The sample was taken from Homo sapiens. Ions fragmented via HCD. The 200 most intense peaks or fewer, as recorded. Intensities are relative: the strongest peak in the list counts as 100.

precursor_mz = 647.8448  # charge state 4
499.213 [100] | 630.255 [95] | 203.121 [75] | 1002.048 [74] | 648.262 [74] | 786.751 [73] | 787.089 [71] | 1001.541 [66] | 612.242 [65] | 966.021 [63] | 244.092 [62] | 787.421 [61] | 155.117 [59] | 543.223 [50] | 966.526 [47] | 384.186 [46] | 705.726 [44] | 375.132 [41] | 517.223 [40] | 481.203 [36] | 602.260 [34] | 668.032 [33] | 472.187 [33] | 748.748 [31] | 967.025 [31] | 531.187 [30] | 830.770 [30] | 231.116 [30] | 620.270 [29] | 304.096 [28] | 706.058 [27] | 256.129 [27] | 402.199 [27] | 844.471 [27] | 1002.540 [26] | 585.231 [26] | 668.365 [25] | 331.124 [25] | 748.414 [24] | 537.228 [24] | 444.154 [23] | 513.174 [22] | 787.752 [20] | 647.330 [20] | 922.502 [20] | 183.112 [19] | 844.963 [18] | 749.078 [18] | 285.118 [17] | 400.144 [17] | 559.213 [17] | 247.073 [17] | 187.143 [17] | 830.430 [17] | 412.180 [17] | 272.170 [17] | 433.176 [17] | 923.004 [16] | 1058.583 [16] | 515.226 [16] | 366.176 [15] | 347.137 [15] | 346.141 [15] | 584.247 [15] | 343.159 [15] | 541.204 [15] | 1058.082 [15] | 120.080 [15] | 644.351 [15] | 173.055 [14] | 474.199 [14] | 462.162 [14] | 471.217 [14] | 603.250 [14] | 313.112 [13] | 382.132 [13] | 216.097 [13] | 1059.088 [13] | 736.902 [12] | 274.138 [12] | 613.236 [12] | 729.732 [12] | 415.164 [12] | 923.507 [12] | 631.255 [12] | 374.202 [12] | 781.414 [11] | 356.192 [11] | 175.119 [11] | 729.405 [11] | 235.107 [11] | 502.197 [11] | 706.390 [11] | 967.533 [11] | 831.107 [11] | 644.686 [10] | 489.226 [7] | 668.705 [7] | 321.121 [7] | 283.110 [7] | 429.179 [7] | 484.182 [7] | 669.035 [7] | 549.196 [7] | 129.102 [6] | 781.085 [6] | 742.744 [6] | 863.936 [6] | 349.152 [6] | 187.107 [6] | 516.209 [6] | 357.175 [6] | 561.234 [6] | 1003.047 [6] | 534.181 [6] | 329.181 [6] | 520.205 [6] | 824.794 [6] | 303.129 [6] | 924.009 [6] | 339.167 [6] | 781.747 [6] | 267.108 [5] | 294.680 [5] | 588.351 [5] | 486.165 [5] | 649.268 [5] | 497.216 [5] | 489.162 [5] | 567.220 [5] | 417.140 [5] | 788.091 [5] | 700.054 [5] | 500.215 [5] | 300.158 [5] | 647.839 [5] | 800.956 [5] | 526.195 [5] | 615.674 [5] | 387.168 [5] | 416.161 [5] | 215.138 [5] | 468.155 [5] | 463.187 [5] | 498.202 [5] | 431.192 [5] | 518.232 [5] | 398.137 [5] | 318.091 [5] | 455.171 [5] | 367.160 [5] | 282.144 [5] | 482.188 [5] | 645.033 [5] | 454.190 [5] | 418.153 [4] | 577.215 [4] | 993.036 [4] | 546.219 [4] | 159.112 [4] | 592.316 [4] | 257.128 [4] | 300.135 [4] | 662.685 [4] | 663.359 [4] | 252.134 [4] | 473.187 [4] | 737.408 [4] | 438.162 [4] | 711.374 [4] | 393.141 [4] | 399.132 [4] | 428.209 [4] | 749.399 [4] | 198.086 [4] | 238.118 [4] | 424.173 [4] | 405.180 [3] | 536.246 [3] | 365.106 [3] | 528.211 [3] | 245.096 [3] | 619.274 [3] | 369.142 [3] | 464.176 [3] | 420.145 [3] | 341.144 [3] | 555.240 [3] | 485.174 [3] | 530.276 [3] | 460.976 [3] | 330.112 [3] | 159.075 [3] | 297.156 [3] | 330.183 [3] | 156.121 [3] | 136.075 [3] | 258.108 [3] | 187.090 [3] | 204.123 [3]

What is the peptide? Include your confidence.
1. VMDGAIASGVSKFATLSLHDRKER, probability 99%

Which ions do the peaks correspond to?
- a2, 203.121
- y18++ iso1, 1002.048
- y22+++, 786.751
- y22+++ iso1, 787.089
- y18++, 1001.541
- y17++, 966.021
- internal DGA, 244.092
- y22+++ iso2, 787.421
- y17++ iso1, 966.526
- y19+++, 705.726
- internal MDGA, 375.132
- y18+++, 668.032
- y21+++ iso1, 748.748
- y17++ iso2, 967.025
- y23+++ iso1, 830.770
- b2, 231.116
- internal MDG, 304.096
- y19+++ iso1, 706.058
- y14++, 844.471
- y18+++ iso1, 668.365
- y21+++, 748.414
- y22+++ iso3, 787.752
- y16++, 922.502
- y21+++ iso2, 749.078
- y23+++, 830.430
- y16++ iso1, 923.004
- y19++ iso1, 1058.583
- internal LHD, 366.176
- b3, 346.141
- y19++, 1058.082
- imm F, 120.080
- y17+++, 644.351
- b5, 474.199
- internal ASG, 216.097
- y19++ iso2, 1059.088
- y12++, 736.902
- y16++ iso2, 923.507
- y1, 175.119
- y20+++, 729.405
- y19+++ iso2, 706.390
- y17++ iso3, 967.533
- y23+++ iso2, 831.107
- y17+++ iso1, 644.686
- y18+++ iso2, 668.705
- y18+++ iso3, 669.035
- internal DGAI, 357.175
- internal IASG, 329.181
- y16++ iso3, 924.009
- y4++, 294.680
- y4, 588.351
- prec++++, 647.839
- y13++, 800.956
- y18-NH3++, 993.036
- y11++, 663.359
- y12++ iso1, 737.408
- internal ASG-H2O, 198.086
- internal DGA iso1, 245.096
- internal IASG iso1, 330.183
- a2 iso1, 204.123

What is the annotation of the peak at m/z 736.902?
The ion y12++ accounts for m/z 736.902: the last 12 residues (FATLSLHDRKER), charge 2+.

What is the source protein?
WD repeat-containing protein 20 (WDR20, Q8TBZ3), residues 449 to 472.